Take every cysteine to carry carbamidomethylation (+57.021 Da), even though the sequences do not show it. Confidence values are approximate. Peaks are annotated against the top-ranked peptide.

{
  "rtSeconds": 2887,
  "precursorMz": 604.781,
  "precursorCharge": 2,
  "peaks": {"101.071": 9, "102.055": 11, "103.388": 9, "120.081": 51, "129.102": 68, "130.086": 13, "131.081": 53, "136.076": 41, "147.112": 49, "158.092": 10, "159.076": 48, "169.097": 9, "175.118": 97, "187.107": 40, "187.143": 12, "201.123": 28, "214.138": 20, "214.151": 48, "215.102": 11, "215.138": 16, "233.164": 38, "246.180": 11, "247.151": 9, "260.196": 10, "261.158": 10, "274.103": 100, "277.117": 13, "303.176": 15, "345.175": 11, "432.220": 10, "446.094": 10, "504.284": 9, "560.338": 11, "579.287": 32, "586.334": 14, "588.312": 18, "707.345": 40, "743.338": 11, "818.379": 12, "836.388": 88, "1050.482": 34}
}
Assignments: {"175.118": "y1 +R", "303.176": "y2 +Q", "432.220": "y3 +E", "579.287": "y4 +F", "707.345": "y5 +Q", "836.388": "y6 +E", "1050.482": "y8 +DV", "159.076": "b2 +SA", "274.103": "b3 +D", "158.092": "y1-NH3", "818.379": "y6-H2O", "131.081": "a2", "187.107": "DV-CO internal", "215.102": "DV internal", "277.117": "FE internal", "101.071": "imm Q", "102.055": "imm E", "120.081": "imm F"}
Proposed sequence: SADVEQFEQR 99%
Calculated monoisotopic mass: 1207.5469 Da
Backbone bonds with an ion: 8 of 9
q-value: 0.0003
Precursor neutral mass: 1207.547 Da

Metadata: Digestion: trypsin. The spectra were recorded on Q Exactive HF.